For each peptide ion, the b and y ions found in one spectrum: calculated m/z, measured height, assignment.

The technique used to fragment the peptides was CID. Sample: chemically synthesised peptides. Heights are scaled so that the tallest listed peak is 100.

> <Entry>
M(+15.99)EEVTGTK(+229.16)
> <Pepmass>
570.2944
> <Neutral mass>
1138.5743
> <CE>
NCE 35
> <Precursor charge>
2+
|mass|RelativeIntensity|assignment|
|:---|:---|:---|
|992.5461|4|y7+|
|863.5035|11|y6+|
|764.3131|13|b7+|
|734.4610|38|y5+|
|663.2654|10|b6+|
|635.3926|100|y4+|
|606.2440|28|b5+|
|534.3448|78|y3+|
|505.1963|61|b4+|
|496.7767|7|y7++|
|477.3234|36|y2+|
|432.2554|4|y6++|
|406.1279|28|b3+|
|376.2757|36|y1+|
|367.7341|1|y5++|
|318.1999|1|y4++|
|277.0853|13|b2+|

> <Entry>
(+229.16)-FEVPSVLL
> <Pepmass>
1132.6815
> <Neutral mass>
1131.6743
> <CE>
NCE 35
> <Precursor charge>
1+
|mass|RelativeIntensity|assignment|
|:---|:---|:---|
|1001.5869|100|b7+|
|888.5028|81|b6+|
|789.4344|16|b5+|
|756.4502|3|y7+|
|702.4024|5|b4+|
|627.4076|1|y6+|
|605.3496|97|b3+|
|528.3392|5|y5+|
|506.2812|57|b2+|
|377.2386|8|b1+|

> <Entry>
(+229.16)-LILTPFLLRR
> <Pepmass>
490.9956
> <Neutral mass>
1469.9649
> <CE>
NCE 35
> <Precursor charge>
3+
|mass|RelativeIntensity|assignment|
|:---|:---|:---|
|1140.7594|3|b8+|
|1027.6753|4|b7+|
|914.5912|10|b6+|
|902.5571|1|y7+|
|801.5094|12|y6+|
|704.4566|6|y5+|
|670.4701|57|b4+|
|648.9339|100|b9++|
|569.4224|50|b3+|
|564.8662|21|y9++|
|557.3882|13|y4+|
|508.3242|6|y8++|
|456.3383|33|b2+|
|451.7822|9|y7++|
|444.3041|17|y3+|
|401.2583|46|y6++|
|352.7319|1|y5++|
|343.2543|16|b1+|
|331.2201|4|y2+|
|279.1977|4|y4++|
|222.6557|1|y3++|
|175.1190|24|y1+|

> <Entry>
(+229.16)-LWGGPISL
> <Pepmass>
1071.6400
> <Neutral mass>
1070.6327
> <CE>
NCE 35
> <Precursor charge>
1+
|mass|RelativeIntensity|assignment|
|:---|:---|:---|
|940.5453|100|b7+|
|853.5134|73|b6+|
|740.4293|10|b5+|
|729.3930|17|y7+|
|643.3765|45|b4+|
|586.3550|34|b3+|
|529.3336|36|b2+|
|486.2922|3|y5+|
|429.2708|2|y4+|
|343.2543|14|b1+|

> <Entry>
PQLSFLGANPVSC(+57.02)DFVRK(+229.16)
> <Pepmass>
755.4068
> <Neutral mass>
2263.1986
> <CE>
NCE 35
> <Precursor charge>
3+
|mass|RelativeIntensity|assignment|
|:---|:---|:---|
|1084.0802|2|y17++|
|1053.5713|18|y6+|
|1025.5415|2|b10+|
|1020.0509|67|y16++|
|963.5089|45|y15++|
|944.9724|4|b17++|
|928.4887|5|b9+|
|919.9929|26|y14++|
|846.4587|23|y13++|
|814.4457|6|b8+|
|789.9166|100|y12++|
|778.5137|2|y4+|
|761.4059|9|y11++|
|743.4086|22|b7+|
|725.8873|13|y10++|
|686.3872|14|b6+|
|668.8658|33|y9++|
|631.4453|2|y3+|
|573.3031|8|b5+|
|570.8053|5|y7++|
|532.3768|1|y2+|
|527.2892|3|y6++|
|447.2740|1|y5++|
|426.2347|3|b4+|
|389.7605|3|y4++|
|376.2757|7|y1+|
|339.2027|7|b3+|
|226.1186|6|b2+|

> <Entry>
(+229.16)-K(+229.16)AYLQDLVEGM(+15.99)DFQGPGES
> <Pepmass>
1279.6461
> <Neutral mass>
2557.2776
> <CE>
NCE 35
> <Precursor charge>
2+
|mass|RelativeIntensity|assignment|
|:---|:---|:---|
|1985.0454|11|b13+|
|1837.9771|19|b12+|
|1722.9501|8|b11+|
|1624.6796|1|y15+|
|1575.9147|11|b10+|
|1518.8932|69|b9+|
|1389.8506|78|b8+|
|1381.5940|7|y13+|
|1290.7822|31|b7+|
|1227.1248|78|b18++|
|1177.6981|100|b6+|
|1169.4415|12|y11+|
|1162.6035|5|b17++|
|1134.0928|4|b16++|
|1085.5664|45|b15++|
|1062.6711|26|b5+|
|1057.0557|38|b14++|
|1040.3989|11|y10+|
|993.0264|22|b13++|
|983.3775|3|y9+|
|934.6126|20|b4+|
|919.4921|26|b12++|
|861.9787|8|b11++|
|836.3421|3|y8+|
|821.5286|18|b3+|
|788.4610|8|b10++|
|759.9503|22|b9++|
|721.3151|9|y7+|
|658.4652|9|b2+|
|587.4281|15|b1+|
|574.2467|5|y6+|
|446.1881|7|y5+|
|389.1667|4|y4+|

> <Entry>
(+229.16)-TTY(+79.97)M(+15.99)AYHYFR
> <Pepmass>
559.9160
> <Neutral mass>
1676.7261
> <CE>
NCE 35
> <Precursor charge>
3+
|mass|RelativeIntensity|assignment|
|:---|:---|:---|
|1056.4310|19|b6+|
|893.3677|33|b5+|
|856.4100|17|y6+|
|822.3306|9|b4+|
|785.3729|27|y5+|
|752.3145|25|b9++|
|678.7803|16|b8++|
|675.2952|24|b3+|
|674.2650|7|y9++|
|623.7412|39|y8++|
|622.3096|100|y4+|
|597.2487|25|b7++|
|502.2263|12|y7++|
|485.2507|97|y3+|
|432.2656|6|b2+|
|428.7086|18|y6++|
|393.1901|51|y5++|
|331.2179|5|b1+|
|322.1874|25|y2+|
|311.6584|73|y4++|
|175.1190|12|y1+|